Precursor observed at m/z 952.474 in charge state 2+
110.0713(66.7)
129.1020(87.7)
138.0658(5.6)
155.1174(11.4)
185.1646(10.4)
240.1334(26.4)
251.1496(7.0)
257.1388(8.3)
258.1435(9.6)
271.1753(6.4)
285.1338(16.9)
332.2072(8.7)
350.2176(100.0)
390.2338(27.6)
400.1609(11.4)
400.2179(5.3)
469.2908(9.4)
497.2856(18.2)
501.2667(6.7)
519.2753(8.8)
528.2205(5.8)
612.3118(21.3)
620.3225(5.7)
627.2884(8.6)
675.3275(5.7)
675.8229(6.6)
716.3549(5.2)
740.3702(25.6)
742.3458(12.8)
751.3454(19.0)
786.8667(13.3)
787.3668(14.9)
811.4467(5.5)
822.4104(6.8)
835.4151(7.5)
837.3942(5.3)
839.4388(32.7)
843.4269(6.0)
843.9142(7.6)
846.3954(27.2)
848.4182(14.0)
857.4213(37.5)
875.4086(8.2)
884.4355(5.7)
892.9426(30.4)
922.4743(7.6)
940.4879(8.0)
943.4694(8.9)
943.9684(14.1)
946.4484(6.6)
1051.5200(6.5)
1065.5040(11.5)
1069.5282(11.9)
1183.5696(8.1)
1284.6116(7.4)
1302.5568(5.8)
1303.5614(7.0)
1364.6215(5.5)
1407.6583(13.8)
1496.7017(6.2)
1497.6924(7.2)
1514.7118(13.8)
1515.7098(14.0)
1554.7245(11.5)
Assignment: VLHFDQVTENTTEKAAT [0.99]
Mods: none; Molecular formula: C82H130N22O30; Cleavages seen: 14 of 16; Protein: Serpin B4 (SERPINB4, P48594); Protein's organism: Homo sapiens; Precursor neutral mass: 1902.933 Da; Residues whose order the peaks leave open: V1-L2, K14-A15
Fragment ions: 350.2176 (b3); 110.0713 (imm(H)); 857.4213 (b15^2+); 839.4388 (b7); 892.9426 (b16^2+); 390.2338 (y4); 846.3954 (y15^2+); 240.1334 (internal-EK-H2O); 740.3702 (b6); 612.3118 (b5); 497.2856 (b4); 285.1338 (internal-HF); 943.9684 (parent-H2O^2+ isotope); 848.4182 (b15-H2O^2+); 1515.7098 (b13 isotope); 1407.6583 (y13); 1514.7118 (b13); 1069.5282 (b9); 1065.5040 (y10); 1554.7245 (y14); 400.1609 (internal-HFD); 185.1646 (a2); 258.1435 (internal-EK); 469.2908 (a4); 943.4694 (parent-H2O^2+); 519.2753 (y5); 332.2072 (b3-H2O); 257.1388 (internal-HF-CO); 1183.5696 (b10); 940.4879 (b8); 922.4743 (b8-H2O); 835.4151 (y8); 1284.6116 (b11); 1497.6924 (b13-NH3); 251.1496 (internal-LH); 822.4104 (b7-NH3); 501.2667 (y5-H2O); 946.4484 (y9-H2O); 1051.5200 (b9-H2O); 271.1753 (internal-KAA); 1496.7017 (b13-H2O); 528.2205 (internal-HFDQ); 620.3225 (y6); 884.4355 (b16-NH3^2+); 811.4467 (a7); 400.2179 (internal-EKAA); 837.3942 (y15-H2O^2+)

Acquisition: The biological source of the sample is Homo sapiens. Fragmentation technique: HCD.